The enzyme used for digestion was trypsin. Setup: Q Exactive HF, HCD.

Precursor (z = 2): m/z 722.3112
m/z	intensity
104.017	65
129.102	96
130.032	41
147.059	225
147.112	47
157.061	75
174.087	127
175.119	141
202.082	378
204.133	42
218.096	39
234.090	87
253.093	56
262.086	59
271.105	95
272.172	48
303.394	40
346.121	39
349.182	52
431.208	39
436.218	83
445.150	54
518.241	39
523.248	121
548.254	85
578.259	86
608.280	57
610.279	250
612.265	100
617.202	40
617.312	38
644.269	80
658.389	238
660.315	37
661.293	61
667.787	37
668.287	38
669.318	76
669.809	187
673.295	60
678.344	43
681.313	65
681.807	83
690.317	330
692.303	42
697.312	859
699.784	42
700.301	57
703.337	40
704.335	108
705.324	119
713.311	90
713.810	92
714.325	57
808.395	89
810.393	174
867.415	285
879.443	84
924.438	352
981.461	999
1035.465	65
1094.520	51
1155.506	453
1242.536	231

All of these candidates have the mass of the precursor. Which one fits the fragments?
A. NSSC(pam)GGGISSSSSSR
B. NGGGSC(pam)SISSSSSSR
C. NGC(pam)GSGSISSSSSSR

Which one? A, NSSC(pam)GGGISSSSSSR. Matching the b and y ions to the spectrum gives 14 for A, 7 for B and 8 for C.

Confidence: confident, 99%
Labelled peaks: 174.09: a(2); 175.12: y(1); 202.08: b(2); 234.09: SC(pam)-CO internal; 262.09: SC(pam) internal; 271.11: b(3)-H2O; 346.12: C(pam)GGG internal; 349.18: y(3); 436.22: y(4); 445.15: b(4)-H2O; 523.25: y(5); 578.26: y(12)^2+; 610.28: y(6); 617.20: b(7)-NH3; 697.31: y(7); 713.31: prec-H2O^2+; 713.81: prec-H2O^2+ iso1; 810.39: y(8); 867.42: y(9); 924.44: y(10); 981.46: y(11); 1155.51: y(12); 1242.54: y(13)